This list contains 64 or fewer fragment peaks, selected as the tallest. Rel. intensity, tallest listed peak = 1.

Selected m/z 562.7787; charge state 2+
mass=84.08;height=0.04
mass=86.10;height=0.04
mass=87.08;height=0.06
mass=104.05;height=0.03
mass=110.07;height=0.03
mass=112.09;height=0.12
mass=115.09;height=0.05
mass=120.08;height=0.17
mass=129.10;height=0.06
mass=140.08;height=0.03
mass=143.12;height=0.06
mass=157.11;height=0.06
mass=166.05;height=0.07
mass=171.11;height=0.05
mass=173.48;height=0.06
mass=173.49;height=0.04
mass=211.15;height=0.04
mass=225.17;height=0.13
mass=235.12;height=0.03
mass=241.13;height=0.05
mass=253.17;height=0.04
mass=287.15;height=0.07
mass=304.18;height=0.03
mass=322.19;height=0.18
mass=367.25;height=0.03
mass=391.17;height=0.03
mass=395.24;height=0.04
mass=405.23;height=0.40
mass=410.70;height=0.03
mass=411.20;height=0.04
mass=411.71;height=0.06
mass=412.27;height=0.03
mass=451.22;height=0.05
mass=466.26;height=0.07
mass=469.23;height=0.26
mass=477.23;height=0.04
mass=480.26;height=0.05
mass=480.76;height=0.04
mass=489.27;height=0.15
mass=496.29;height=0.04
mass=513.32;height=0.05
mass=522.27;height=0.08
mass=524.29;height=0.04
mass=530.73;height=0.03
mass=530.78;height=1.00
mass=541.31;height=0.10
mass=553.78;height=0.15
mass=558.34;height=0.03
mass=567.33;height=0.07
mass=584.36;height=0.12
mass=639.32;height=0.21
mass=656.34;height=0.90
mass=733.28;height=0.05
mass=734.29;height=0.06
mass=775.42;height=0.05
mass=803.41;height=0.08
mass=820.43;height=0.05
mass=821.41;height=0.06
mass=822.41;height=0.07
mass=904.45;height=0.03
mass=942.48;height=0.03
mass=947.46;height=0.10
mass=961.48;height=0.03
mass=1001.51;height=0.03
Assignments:
166.05	y(1)
469.23	y(3)
412.27	b(4)
541.31	b(5)
656.34	b(6)
803.41	b(7)
480.26	b(8)^2
405.23	y(3)-CH4SO
451.22	y(3)-H2O
253.17	b(2)-NH3
395.24	b(4)-NH3
524.29	b(5)-NH3
639.32	b(6)-NH3
942.48	b(8)-NH3
513.32	a(5)
775.42	a(7)
530.78	p-CH4SO^2
553.78	p-H2O^2
86.10	imm(L/I)
104.05	imm(M)
112.09	imm(R-NH3)
120.08	imm(F)
Proposed sequence: RLAAEDFRM[Oxidation]
Match probability: 0.99
PTMs: oxidation on M9 | Mass error: -1.4 ppm | Explained intensity: 62% | Backbone bonds with an ion: 5 of 8 | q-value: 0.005 | Protein: Keratin, type I cytoskeletal 12 (KRT12, Q99456) | Location: 208-216 | Protein's organism: Homo sapiens | Order taken from the database: R1-A4

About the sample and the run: Species: Homo sapiens. Recorded for this sample: run type: fraction series; strain: SK-N-MC expressing HLA-A*02:01; material: cells; health: Ewing sarcoma; treatment: interferon gamma; dose: 100 IU/mL; time: 24 h; extract: HLA class I peptides (bb7.2 immunoprecipitation); fraction: 10. Measurement was carried out with no protease digestion. Spectra were recorded on Orbitrap Fusion using HCD fragmentation.